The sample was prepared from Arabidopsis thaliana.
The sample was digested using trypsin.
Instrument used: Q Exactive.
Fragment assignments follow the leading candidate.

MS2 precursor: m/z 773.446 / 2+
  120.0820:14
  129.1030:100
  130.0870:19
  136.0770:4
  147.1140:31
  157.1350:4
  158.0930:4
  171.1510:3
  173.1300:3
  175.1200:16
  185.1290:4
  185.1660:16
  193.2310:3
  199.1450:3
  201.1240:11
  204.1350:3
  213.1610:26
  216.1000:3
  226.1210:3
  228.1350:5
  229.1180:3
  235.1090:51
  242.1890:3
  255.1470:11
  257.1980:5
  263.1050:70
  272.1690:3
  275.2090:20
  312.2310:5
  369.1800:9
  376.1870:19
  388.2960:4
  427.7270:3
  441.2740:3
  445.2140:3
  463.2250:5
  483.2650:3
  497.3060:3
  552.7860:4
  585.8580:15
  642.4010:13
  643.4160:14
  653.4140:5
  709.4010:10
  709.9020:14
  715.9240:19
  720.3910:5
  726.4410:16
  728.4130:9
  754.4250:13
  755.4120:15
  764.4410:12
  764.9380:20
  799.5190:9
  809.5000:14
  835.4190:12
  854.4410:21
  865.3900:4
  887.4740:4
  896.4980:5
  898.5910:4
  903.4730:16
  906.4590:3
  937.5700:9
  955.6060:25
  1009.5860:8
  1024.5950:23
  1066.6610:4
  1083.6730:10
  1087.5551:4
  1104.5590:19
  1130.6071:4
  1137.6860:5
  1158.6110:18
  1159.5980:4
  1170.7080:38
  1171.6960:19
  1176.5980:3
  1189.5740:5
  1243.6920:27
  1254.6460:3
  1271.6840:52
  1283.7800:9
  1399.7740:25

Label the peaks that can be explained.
{"y1 +K": 147.1140, "y2 +K": 275.2090, "y3 +L": 388.2960, "y6 +PSA": 643.4160, "y7 +R": 799.5190, "y8 +V": 898.5910, "y9 +G": 955.6060, "y10 +Q": 1083.6730, "y11 +S": 1170.7080, "y11++": 585.8580, "y12 +L": 1283.7800, "y12++": 642.4010, "y13++ +F": 715.9240, "b2 +DF": 263.1050, "b3 +L": 376.1870, "b4 +S": 463.2250, "b8": 903.4730, "b10 +PS": 1087.5551, "b11 +A": 1158.6110, "b12 +L": 1271.6840, "b13 +K": 1399.7740, "y1-H2O": 129.1030, "y1-NH3": 130.0870, "y2-H2O": 257.1980, "y8-NH3++": 441.2740, "y10-NH3": 1066.6610, "b4-H2O": 445.2140, "b12-NH3": 1254.6460, "a2": 235.1090, "a11": 1130.6071, "a12": 1243.6920, "p-H2O++": 764.4410, "p-NH3++": 764.9380, "internal AL-CO": 157.1350, "internal LS-CO": 173.1300, "internal AL": 185.1290, "internal LS": 201.1240, "internal SQ": 216.1000, "internal LK": 242.1890, "immonium F": 120.0820}

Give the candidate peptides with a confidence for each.
#1 DFLSQGVRPSALKK, probability 99%

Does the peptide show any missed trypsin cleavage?
1, namely after K13.